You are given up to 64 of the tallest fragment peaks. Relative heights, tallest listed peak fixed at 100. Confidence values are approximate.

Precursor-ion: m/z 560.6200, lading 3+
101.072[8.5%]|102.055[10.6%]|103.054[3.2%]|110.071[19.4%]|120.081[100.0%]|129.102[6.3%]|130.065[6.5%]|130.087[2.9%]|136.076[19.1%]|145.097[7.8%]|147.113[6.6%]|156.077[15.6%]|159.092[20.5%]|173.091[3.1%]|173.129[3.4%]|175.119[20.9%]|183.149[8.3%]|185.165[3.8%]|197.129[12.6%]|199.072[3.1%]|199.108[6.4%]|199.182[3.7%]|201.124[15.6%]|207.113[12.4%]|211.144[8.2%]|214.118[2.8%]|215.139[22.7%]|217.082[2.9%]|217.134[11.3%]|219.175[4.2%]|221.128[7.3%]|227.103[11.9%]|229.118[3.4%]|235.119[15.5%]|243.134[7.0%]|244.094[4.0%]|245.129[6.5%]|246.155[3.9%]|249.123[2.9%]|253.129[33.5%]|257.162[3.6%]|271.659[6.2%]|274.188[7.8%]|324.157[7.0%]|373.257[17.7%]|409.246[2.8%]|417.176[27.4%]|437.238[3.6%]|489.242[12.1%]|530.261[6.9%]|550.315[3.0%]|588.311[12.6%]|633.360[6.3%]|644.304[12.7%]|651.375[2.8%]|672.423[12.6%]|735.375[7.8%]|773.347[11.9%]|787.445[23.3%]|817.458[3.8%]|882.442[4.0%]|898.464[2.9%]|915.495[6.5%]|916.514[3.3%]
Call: FSPFGDIQDIWVVR picked at isotope +1
Probability correct: 65%
Runners-up: FSPFGDIQ(deam)DIWVVR, probability 20%
Deamidation and a 13C precursor both add about 1 Da.
Observed mass: 1678.838 Da (M+1 peak)
Explained peaks, assuming the first: Q immonium at 101.072; F immonium at 120.081; W immonium at 159.092; y1 at 175.119; a2 at 207.113; y2-NH3 at 257.162; y4-NH3^2 at 271.659; y2 at 274.188; y3 at 373.257; int PFGD at 417.176; int PFGDI at 530.261; y5 at 672.423; y6 at 787.445; y7 at 915.495

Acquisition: The origin of the sample is Homo sapiens. Recorded for this sample: material: prostate tissue, FFPE radical prostatectomy; method: Super-SILAC spike-in standard, Q Exactive; extract: whole cell protein extract, FASP digest, SAX fractionation. Digestion: trypsin. Fragmentation = HCD.